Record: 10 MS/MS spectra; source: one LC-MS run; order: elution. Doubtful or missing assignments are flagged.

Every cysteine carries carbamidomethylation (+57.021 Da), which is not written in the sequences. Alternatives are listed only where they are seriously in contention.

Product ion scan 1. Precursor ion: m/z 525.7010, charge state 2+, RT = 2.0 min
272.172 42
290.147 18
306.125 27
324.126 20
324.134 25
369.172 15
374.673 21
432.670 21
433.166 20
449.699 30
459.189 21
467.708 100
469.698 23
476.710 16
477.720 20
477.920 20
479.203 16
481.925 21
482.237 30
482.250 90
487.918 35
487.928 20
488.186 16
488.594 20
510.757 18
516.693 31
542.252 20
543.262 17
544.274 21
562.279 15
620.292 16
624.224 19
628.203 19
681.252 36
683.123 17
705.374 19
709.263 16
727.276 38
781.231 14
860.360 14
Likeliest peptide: EGHSNSS[+79.9663]PR, 30%
Ion assignments:
- y2, 272.172
- b3-18, 306.125
- b3, 324.134
- y7^2+, 432.670
- prec-98^2+, 476.710
- prec-18^2+, 516.693
- b7-98, 681.252
- y6-18, 709.263
- y6, 727.276

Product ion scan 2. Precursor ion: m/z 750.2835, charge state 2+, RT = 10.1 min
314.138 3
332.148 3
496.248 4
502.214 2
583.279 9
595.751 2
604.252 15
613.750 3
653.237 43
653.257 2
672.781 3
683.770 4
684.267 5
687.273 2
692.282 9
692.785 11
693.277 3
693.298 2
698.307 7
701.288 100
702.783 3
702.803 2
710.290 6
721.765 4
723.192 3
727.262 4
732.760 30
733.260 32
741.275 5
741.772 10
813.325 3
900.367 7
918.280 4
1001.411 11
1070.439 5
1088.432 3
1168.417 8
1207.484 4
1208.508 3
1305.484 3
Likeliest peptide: GHHS[+79.9663]TSDDSSAYR, 98%
Ion assignments:
- b3-18, 314.138
- b3, 332.148
- y4, 496.248
- b5-98, 502.214
- y5, 583.279
- y11-98^2+, 604.252
- y11^2+, 653.237
- y12-98^2+, 672.781
- y6, 698.307
- prec-98^2+, 701.288
- y12^2+, 721.765
- prec-18^2+, 741.275
- prec-17^2+, 741.772
- y7, 813.325
- y8, 900.367
- y9, 1001.411
- y10-98, 1070.439
- y10, 1168.417
- y11-98, 1207.484

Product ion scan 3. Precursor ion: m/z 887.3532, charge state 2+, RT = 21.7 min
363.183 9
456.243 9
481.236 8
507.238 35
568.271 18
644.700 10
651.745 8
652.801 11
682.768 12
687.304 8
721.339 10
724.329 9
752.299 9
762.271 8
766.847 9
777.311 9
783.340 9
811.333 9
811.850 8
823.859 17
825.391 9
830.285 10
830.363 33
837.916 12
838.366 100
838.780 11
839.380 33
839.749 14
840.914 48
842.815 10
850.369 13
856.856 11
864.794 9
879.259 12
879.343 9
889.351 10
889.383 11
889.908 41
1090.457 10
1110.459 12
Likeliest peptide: SGSAS[+79.9663]PVEEEDVGSSEK, 85%
Ion assignments:
- y3, 363.183
- y5, 507.238
- b7-98, 568.271
- y12^2+, 652.801
- y13-98^2+, 687.304
- y7, 721.339
- prec-98^2+, 838.366
- y8, 850.369
- y10-18, 1090.457

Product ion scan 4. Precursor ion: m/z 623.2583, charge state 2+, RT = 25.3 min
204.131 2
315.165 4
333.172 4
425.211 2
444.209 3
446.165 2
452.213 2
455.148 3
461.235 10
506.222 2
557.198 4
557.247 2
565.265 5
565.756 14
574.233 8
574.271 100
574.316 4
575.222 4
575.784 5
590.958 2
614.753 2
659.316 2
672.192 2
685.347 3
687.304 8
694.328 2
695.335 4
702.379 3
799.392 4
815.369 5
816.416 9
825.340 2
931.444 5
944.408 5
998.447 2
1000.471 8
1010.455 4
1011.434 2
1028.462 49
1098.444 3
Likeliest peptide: FS[+79.9663]DNQLQEGK, 99%
Ion assignments:
- y2, 204.131
- y3-18, 315.165
- y3, 333.172
- y4-17, 444.209
- b4-98, 446.165
- y4, 461.235
- b5-98, 574.233
- prec-98^2+, 574.271
- y5, 574.316
- prec-17^2+, 614.753
- b5, 672.192
- y6-17, 685.347
- b6-98, 687.304
- y6, 702.379
- y7-17, 799.392
- b7-98, 815.369
- y7, 816.416
- y8, 931.444
- b8-98, 944.408
- y9-98, 1000.471
- y9, 1098.444

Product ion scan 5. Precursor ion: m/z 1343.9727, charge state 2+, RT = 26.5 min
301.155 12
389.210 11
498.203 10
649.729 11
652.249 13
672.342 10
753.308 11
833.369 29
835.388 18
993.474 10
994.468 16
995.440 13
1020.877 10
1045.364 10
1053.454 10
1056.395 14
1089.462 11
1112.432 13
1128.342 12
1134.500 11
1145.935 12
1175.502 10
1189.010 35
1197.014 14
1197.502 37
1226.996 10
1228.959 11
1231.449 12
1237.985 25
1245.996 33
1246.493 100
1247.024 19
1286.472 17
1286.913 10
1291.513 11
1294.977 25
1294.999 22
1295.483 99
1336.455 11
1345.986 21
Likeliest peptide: none found

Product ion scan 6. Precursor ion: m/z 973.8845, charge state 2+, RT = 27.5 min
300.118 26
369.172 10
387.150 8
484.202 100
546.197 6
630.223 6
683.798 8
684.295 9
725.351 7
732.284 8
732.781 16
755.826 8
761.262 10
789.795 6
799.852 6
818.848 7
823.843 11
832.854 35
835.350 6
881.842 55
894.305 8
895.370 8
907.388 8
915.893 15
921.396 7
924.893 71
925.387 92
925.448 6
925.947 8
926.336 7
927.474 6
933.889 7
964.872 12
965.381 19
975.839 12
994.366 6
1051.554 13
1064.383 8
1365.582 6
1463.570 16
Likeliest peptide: PSPSDPGSGTATMMNSS[+79.9663]SR, 30%; else PSPSDPGSGTATMMNSSS[+79.9663]R, 30%; else PSPSDPGSGTATMMNS[+79.9663]SSR, 25%
Same sequence; the site is what is uncertain.
Ion assignments under the best match:
- int(PSD), 300.118
- b4, 369.172
- int(SPSD), 387.150
- b5, 484.202
- y5, 630.223
- y14^2+, 732.284
- y6, 761.262
- y15^2+, 789.795
- y17-98^2+, 832.854
- y17^2+, 881.842
- y8-98, 895.370
- prec-98^2+, 924.893
- prec-98^2+ 13C, 925.387
- prec-18^2+, 964.872
- prec-17^2+, 965.381
- y9, 1064.383
- y14-98, 1365.582
- y14, 1463.570

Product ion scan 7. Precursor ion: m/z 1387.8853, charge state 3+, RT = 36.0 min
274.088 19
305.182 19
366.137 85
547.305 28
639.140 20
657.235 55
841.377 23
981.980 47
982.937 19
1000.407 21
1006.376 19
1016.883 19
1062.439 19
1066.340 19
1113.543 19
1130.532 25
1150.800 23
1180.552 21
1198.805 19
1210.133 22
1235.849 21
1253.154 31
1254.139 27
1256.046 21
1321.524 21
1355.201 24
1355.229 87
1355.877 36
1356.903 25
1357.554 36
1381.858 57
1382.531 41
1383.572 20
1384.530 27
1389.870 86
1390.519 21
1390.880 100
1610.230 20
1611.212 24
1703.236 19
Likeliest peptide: SPVNEDNQDGVTHSDGAGNLDEEQDSEGET[+79.9663]YEDIEASK isolated at M+1, 15%; else SPVNEDNQDGVTHSDGAGNLDEEQDSEGETY[+79.9663]EDIEASK isolated at M+1, 10%; else SPVNEDN[+0.9840]QDGVTHSDGAGNLDEEQDSEGET[+79.9663]YEDIEASK, 10%; else SPVN[+0.9840]EDNQDGVTHSDGAGNLDEEQDSEGET[+79.9663]YEDIEASK, 10%
Ion assignments under the best match:
- y3, 305.182
- y5, 547.305
- y11, 1321.524
- prec-17^3+, 1381.858
- y25^2+, 1384.530

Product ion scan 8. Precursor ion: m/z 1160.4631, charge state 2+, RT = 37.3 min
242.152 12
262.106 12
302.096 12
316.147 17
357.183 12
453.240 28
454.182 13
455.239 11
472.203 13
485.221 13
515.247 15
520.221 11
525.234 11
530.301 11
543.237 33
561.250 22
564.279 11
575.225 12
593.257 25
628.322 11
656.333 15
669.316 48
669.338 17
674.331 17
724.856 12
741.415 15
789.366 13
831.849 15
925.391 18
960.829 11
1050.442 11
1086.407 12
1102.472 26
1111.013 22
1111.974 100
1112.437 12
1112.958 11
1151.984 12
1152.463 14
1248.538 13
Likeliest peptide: SSSLDALDADS[+79.9663]EGEGHSEPSHI, 80%; else SSSLDALDADSEGEGHS[+79.9663]EPSHI, 5%
Same sequence; the site is what is uncertain.
Ion assignments under the best match:
- b3, 262.106
- int(DAD), 302.096
- int(SLD), 316.147
- b4-18, 357.183
- y4, 453.240
- b5-18, 472.203
- b6-18, 543.237
- b6, 561.250
- y5-18, 564.279
- b7-18, 656.333
- y6, 669.316
- b7, 674.331
- b8, 789.366

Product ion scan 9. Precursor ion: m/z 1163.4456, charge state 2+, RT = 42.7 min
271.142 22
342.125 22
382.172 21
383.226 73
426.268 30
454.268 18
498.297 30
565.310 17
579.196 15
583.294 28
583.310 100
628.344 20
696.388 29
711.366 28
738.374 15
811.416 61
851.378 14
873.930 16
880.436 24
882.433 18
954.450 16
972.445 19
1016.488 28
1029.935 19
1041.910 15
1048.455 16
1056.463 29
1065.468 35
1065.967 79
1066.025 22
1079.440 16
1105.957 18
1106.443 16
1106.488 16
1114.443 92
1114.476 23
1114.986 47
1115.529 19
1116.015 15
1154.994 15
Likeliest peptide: APTLAELDS[+79.9663]S[+79.9663]ES[+79.9663]EEETLHK, 40%; else APTLAELDS[+79.9663]S[+79.9663]ESEEET[+79.9663]LHK, 30%
Same sequence; the site is what is uncertain.
Ion assignments under the best match:
- b4, 383.226
- a5, 426.268
- b5, 454.268
- y4, 498.297
- b6, 583.310
- b7, 696.388
- y6-18, 738.374
- b8, 811.416
- b9-98, 880.436
- y8-98, 954.450
- prec-98^2+, 1114.443

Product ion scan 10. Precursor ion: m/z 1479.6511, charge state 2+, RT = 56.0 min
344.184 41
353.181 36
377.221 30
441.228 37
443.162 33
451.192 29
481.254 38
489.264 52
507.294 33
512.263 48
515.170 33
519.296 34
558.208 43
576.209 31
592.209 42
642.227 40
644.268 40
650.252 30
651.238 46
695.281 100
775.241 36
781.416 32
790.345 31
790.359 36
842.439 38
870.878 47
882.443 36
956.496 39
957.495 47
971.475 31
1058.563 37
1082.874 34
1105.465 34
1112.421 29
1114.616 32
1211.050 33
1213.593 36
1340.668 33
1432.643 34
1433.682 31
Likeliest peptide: SNMTNFLCPSSPTT[+79.9663]PWTPELQGPTSK, 15%; else SNMTNFLCPSS[+79.9663]PTTPWTPELQGPTSK, 15%; else S[+79.9663]NMTNFLCPSSPTTPWTPELQGPTSK, 15%
Same sequence; the site is what is uncertain.
Ion assignments under the best match:
- y5, 489.264
- b6, 695.281
- b7-18, 790.359
- y8-17, 842.439
- y9, 956.496
- y9 13C, 957.495
- y12, 1340.668

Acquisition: Organism: Homo sapiens. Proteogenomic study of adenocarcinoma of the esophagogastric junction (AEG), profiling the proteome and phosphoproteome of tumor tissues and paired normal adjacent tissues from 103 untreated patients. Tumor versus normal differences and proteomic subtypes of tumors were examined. Digestion: trypsin. Mass spectrometer: autoflex.